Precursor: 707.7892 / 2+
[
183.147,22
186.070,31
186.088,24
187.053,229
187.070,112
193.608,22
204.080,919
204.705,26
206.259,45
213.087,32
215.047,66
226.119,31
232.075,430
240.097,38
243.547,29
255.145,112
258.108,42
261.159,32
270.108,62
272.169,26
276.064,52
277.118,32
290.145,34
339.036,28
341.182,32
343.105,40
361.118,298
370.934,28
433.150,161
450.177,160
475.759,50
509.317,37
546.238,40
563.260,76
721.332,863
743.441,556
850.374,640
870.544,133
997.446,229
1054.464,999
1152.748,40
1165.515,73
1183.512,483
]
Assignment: C[Carbamidomethyl]AEGFEGTLC[Carbamidomethyl]DR
ID confidence: firm
Also possible: nothing close
Elemental formula: C56H87N17O22S2
Monoisotopic mass: 1413.5653 Da
Mass error: -1.0 ppm
Explained intensity: 76%
Organism: Homo sapiens
Measured neutral mass: 1413.564 Da
Stretches of unproven order: C1-A2, G7-T8, D11-R12
Fragment matches: 290.145 y2; 450.177 y3; 563.260 y4; 721.332 y6; 850.374 y7; 997.446 y8; 1054.464 y9; 1183.512 y10; 232.075 b2; 361.118 b3; 433.150 y3-NH3; 546.238 y4-NH3; 343.105 b3-H2O; 204.080 a2; 187.070 internal EG; 240.097 internal AEG-H2O; 258.108 internal AEG; 276.064 internal C[Carbamidomethyl]D; 277.118 internal FE

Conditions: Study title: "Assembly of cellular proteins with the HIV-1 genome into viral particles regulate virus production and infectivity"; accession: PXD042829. Material from Homo sapiens was analysed. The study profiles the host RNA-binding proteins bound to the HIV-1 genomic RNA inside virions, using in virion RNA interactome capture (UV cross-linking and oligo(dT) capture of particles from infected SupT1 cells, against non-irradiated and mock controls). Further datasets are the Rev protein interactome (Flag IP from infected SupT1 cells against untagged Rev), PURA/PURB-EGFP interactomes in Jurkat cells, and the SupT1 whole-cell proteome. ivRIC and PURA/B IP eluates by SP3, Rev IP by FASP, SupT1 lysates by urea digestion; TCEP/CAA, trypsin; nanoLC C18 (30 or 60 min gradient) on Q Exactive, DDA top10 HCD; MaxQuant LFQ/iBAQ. Sample conditions: strain: SupT1; material: Flag immunoprecipitate from cell lysate. Peptides were generated by digestion with trypsin. MS/MS acquired on Q Exactive. Fragment m/z values are singly charged equivalents where a charge could be assigned, and as recorded otherwise.